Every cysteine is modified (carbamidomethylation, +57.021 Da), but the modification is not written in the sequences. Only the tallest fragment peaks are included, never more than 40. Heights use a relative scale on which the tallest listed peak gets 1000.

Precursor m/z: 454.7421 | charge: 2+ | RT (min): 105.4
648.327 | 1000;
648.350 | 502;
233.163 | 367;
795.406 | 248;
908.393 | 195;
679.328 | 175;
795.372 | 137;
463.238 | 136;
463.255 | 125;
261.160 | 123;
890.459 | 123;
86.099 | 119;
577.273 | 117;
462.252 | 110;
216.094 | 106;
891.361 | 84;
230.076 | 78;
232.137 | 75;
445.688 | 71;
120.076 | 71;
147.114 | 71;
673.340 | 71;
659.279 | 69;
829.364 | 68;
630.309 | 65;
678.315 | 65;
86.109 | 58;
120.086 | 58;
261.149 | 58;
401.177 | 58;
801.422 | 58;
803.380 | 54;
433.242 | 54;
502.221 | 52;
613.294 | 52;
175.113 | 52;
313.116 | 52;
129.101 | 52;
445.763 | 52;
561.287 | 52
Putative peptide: LFSQNATK
Match probability: 0.95
Chemical formula: C40H65N11O13 | Calculated mass: 907.4763 Da | Intensity explained: 40% | Bonds covered: 4 of 7 | Residues whose order the peaks leave open: S3-Q4, N5-T7
Explained peaks: L/I immonium 86.099, y1 147.114, a2 233.163, b2 261.160, SQNA internal 401.177, y4 433.242, y6 648.327, y7 795.406

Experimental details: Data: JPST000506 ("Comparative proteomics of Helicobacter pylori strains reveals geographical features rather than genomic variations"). Bacterial cell lysates digested with trypsin, with phosphopeptide analysis; LC-MS/MS on Q Exactive and TripleTOF 5600 instruments. Sample conditions: organism: Helicobacter pylori. Digestion of the proteins employed trypsin.